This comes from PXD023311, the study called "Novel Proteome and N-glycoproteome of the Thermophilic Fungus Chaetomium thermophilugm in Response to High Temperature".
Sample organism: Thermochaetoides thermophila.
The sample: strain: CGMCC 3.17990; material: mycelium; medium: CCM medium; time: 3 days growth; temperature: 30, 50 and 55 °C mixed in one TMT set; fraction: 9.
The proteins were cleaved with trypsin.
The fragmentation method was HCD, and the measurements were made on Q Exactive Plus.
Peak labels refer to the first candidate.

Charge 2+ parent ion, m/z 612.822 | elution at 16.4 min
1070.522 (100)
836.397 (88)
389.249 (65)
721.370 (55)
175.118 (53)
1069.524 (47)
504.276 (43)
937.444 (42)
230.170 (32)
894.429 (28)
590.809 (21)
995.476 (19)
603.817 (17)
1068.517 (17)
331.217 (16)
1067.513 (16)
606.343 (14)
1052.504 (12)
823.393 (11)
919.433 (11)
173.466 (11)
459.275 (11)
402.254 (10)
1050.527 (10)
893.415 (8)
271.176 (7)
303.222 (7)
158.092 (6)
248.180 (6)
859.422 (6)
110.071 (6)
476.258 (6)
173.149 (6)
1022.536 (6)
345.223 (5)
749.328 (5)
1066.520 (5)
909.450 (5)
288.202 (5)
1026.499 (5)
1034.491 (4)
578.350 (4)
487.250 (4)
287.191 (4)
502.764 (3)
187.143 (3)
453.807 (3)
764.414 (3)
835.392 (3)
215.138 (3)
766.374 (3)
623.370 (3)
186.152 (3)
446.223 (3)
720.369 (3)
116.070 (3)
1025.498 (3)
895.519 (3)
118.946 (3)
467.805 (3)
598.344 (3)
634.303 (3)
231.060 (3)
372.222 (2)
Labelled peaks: b6 at 836.397, y3 at 389.249, b5 at 721.370, y1 at 175.118, y4 at 504.276, b7 at 937.444, whole tag at 230.170, y8 at 894.429, p-H2O^2+ at 603.817, b1 at 331.217, b4 at 606.343, y7 at 823.393, b7-H2O at 919.433, b3 at 459.275, b2 at 402.254, b8 at 1050.527, y2-NH3 at 271.176, a1 at 303.222, y1-NH3 at 158.092, a8 at 1022.536, a7 at 909.450, y2 at 288.202, a4 at 578.350, y4-NH3 at 487.250, internal TI-CO at 187.143, internal TI at 215.138, y6 at 766.374, internal DD at 231.060, y3-NH3 at 372.222
Leading candidate: [+229.1629]-TAGFDDTIR
Est. probability: 0.99
Modified residues: a TMT 6/10/11-plex tag on the N-terminus; Elemental formula: C50[13C]4H86N13[15N]O18; Monoisotopic mass: 1223.6349 Da; Bonds covered: 8 of 8; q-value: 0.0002; Observed mass: 1223.629 Da; Stretches of unproven order: none